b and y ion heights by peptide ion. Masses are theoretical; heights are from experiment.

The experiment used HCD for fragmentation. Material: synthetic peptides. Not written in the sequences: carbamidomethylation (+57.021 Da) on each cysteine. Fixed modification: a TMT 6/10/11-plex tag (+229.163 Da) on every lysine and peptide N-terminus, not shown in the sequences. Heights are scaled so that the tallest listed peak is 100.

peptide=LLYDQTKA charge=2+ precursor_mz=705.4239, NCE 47
343.254  100 b(1), 447.313  21 y(2), 456.338  41 b(2), 548.361  15 y(3), 619.402  12 b(3), 676.419  10 y(4), 734.429  38 b(4), 791.446  5 y(5),
862.487  5 b(5), 954.509  5 y(6)

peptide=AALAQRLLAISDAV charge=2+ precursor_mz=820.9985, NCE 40
118.086  4 y(1), 189.123  9 y(2), 301.207  37 b(1), 372.244  32 b(2), 391.182  1 y(4), 477.308  10 b(7)²⁺, 485.328  36 b(3), 533.850  22 b(8)²⁺,
556.366  32 b(4), 569.369  34 b(9)²⁺, 625.911  18 b(10)²⁺, 669.427  12 b(11)²⁺, 684.424  13 b(5), 726.940  100 b(12)²⁺, 762.459  9 b(13)²⁺, 840.525  3 b(6),
953.609  2 b(7), 957.573  3 y(9), 1066.693  3 b(8), 1085.631  2 y(10), 1137.731  5 b(9), 1156.668  7 y(11), 1269.753  6 y(12), 1340.790  10 y(13),
1452.874  3 b(12)

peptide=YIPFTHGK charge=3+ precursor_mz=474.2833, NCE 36
285.682  40 y(3)²⁺, 336.206  6 y(4)²⁺, 376.276  11 y(1), 393.234  38 b(1), 433.297  93 y(2), 458.266  6 y(6)²⁺, 506.318  100 b(2), 570.356  29 y(3),
603.370  4 b(3), 671.404  9 y(4), 750.439  19 b(4), 818.472  2 y(5), 851.486  9 b(5), 915.525  3 y(6)

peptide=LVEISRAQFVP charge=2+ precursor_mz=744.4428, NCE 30
116.071  7 y(1), 215.139  3 y(2), 343.254  12 b(1), 442.323  6 b(2), 464.295  3 b(6)²⁺, 499.813  2 b(7)²⁺, 563.843  6 b(8)²⁺, 571.365  6 b(3),
637.377  31 b(9)²⁺, 684.449  4 b(4), 686.911  100 b(10)²⁺, 771.481  1 b(5), 804.436  2 y(7), 917.520  3 y(8), 1046.563  5 y(9), 1145.631  7 y(10),
1273.747  2 b(9), 1372.815  2 b(10)

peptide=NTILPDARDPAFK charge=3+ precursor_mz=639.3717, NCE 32
344.213  2 b(1), 346.221  2 y(4)²⁺, 376.276  4 y(1), 445.261  2 b(2), 517.303  100 y(7)²⁺, 523.344  2 y(2), 555.827  2 b(8)²⁺, 558.345  5 b(3),
594.381  1 y(3), 613.341  16 b(9)²⁺, 623.343  1 y(9)²⁺, 671.429  9 b(4), 679.885  2 y(10)²⁺, 691.434  13 y(4), 736.427  1 y(11)²⁺, 786.951  2 y(12)²⁺,
806.461  2 y(5), 883.509  28 b(6)

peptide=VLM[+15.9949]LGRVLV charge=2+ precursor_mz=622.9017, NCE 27
231.170  11 y(2), 329.239  42 b(1), 330.239  7 y(3), 442.323  15 b(2), 458.286  32 b(6)²⁺, 458.786  13 y(8)²⁺, 507.820  19 b(7)²⁺, 543.361  5 y(5),
564.362  100 b(8)²⁺, 589.358  10 b(3), 656.445  8 y(6), 702.442  9 b(4), 803.481  9 y(7), 916.565  22 y(8)

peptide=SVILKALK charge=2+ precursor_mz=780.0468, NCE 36
317.202  38 b(1), 376.276  100 y(1), 416.271  51 b(2), 459.331  9 y(4)²⁺, 489.360  44 y(2), 500.352  11 b(5)²⁺, 515.873  15 y(5)²⁺, 529.355  51 b(3),
535.871  21 b(6)²⁺, 560.397  63 y(3), 572.415  20 y(6)²⁺, 592.413  19 b(7)²⁺, 621.949  17 y(7)²⁺, 642.439  30 b(4), 917.655  37 y(4), 999.697  53 b(5),
1030.739  48 y(5), 1070.734  31 b(6), 1143.823  38 y(6), 1183.818  31 b(7), 1242.891  15 y(7)

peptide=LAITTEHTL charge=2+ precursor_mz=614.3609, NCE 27
233.150  9 y(2), 343.254  4 b(1), 370.208  15 y(3), 414.291  3 b(2), 498.290  77 b(7)²⁺, 499.251  2 y(4), 527.375  5 b(3), 548.814  100 b(8)²⁺,
600.299  1 y(5), 628.423  4 b(4), 701.346  1 y(6), 729.471  5 b(5), 858.513  34 b(6), 885.468  1 y(8), 995.572  4 b(7)